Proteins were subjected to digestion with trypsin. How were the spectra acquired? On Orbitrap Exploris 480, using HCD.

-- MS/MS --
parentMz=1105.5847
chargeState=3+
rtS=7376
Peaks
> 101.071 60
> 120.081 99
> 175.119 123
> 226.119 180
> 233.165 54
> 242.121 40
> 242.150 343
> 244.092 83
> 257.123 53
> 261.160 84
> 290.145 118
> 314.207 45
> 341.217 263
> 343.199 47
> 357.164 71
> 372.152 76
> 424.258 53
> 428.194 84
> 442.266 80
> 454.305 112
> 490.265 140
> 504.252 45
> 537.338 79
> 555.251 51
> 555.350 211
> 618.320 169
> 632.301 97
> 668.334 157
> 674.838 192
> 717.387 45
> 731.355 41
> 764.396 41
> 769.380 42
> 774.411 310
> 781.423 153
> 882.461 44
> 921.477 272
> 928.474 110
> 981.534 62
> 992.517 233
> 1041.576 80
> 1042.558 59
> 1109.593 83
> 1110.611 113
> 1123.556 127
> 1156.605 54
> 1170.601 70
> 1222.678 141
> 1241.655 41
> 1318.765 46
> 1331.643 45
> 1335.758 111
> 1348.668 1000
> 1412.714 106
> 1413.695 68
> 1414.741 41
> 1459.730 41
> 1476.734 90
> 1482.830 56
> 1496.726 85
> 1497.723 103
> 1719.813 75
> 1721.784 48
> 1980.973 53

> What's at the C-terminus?
Arginine [R].

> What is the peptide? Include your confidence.
LQVLTPQNSQIIFIDQQPQMAFGVQSIDR (99%)

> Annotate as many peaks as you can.
immonium Q 101.071; immonium F 120.081; y1 175.119; int. PQ 226.119; int. IF-CO 233.165; b2 242.150; int. DQ 244.092; int. QQ 257.123; int. IF 261.160; y2 290.145; int. VLT 314.207; b3 341.217; int. DQQ 372.152; int. PQMA 428.194; int. QVLT 442.266; b4 454.305; y4 490.265; b5-H2O 537.338; int. PQNSQ 555.251; b5 555.350; y5 618.320; int. PQNSQI 668.334; y12++ 674.838; y6 717.387; y7 774.411; y8 921.477; b9 981.534; y9 992.517; b10 1109.593; y10 1123.556; b11 1222.678; y12-NH3 1331.643; b12 1335.758; y12 1348.668; y13 1476.734; b13 1482.830; y15 1719.813